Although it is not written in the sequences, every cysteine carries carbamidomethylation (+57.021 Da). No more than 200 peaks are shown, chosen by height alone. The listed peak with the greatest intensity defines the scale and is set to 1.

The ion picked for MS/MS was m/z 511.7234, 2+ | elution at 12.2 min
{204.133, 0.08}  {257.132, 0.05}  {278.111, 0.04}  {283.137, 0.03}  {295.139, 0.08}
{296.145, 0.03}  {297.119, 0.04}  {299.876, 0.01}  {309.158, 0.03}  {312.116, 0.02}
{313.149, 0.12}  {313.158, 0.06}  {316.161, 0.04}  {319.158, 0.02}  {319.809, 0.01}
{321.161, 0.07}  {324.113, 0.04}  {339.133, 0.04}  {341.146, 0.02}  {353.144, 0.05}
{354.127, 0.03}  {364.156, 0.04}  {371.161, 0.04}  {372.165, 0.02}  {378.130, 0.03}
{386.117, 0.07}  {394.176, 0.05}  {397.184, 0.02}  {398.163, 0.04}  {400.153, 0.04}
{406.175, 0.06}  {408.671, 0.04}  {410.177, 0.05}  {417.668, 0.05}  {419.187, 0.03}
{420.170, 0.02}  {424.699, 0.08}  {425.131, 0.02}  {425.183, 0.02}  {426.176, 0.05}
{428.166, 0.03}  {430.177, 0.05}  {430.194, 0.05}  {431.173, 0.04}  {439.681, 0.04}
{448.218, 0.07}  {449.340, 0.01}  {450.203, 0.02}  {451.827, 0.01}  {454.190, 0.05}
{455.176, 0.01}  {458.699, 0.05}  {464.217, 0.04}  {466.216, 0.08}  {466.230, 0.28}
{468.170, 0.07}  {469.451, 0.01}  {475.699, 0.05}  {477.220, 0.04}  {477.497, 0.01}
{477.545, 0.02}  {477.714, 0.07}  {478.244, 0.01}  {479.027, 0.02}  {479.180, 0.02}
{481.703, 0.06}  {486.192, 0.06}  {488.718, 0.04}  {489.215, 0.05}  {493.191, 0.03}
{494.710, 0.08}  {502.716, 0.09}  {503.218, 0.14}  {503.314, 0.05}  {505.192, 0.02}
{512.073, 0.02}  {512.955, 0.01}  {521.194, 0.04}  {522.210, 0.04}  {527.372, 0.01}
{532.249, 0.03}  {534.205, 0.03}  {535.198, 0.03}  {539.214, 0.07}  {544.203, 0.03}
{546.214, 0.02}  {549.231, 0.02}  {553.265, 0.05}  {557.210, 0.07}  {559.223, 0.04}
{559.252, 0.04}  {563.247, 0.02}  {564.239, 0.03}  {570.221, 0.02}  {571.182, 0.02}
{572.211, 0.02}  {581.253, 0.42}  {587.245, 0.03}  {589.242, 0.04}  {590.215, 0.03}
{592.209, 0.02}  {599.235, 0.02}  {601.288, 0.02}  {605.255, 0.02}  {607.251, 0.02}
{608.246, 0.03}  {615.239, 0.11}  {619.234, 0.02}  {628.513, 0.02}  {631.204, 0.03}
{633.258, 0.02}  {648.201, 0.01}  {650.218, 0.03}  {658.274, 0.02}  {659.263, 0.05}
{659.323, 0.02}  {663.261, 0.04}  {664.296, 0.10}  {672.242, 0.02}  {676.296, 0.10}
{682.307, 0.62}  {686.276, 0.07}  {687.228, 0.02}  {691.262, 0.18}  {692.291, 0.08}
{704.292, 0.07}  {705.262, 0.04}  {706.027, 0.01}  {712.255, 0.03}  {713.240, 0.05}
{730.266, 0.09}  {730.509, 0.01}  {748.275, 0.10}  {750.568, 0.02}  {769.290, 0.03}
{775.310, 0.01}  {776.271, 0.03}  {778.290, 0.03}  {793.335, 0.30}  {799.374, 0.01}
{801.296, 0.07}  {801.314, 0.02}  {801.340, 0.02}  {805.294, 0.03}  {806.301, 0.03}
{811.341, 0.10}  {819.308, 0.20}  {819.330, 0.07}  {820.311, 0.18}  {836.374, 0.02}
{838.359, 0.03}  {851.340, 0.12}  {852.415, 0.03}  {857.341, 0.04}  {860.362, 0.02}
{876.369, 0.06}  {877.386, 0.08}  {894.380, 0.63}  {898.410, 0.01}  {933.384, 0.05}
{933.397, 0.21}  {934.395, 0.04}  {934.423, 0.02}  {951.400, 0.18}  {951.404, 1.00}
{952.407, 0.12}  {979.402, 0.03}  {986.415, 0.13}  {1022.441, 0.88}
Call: AGTQ[-17.0265]TDFDGK (confidence 75%); or anything else (confidence 25%)
Measured neutral mass: 1021.432 Da
Identified fragments: y2 204.13, a4 313.15, y3 319.16, b4-NH3 324.11, b4 341.15, internal-DFD 378.13, y4-H2O 448.22, y4 466.23, parent-H2O++ 502.72, parent-NH3++ 503.22, b6-H2O 539.21, b6 557.21, y5-H2O 563.25, y5-NH3 564.24, y5 581.25, y6-H2O 664.30, a7 676.30, y6 682.31, b7-H2O 686.28, b7 704.29, y7-H2O 775.31, y7 793.34, b8-H2O 801.30, b8 819.31, b8 isotope 820.31, y8-H2O 876.37, y8 894.38, y9-H2O 933.40, y9-H2O isotope 934.40, y9 951.40, y9 isotope 952.41, parent 1022.44

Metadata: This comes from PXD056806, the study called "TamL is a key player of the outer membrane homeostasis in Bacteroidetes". Sampled organism(s): Flavobacterium johnsoniae. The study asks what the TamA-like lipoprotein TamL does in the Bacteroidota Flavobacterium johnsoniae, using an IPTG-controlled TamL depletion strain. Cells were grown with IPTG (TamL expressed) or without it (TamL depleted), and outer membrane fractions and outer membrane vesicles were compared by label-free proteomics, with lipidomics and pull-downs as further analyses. Outer membrane or OMV proteins digested by FASP with trypsin; nanoLC (C18 Aurora 25 cm, 60 min gradient) on timsTOF Pro with DDA-PASEF. The sample: medium: CYE medium. The protease used was trypsin. Tandem mass spectra were obtained on timsTOF Pro.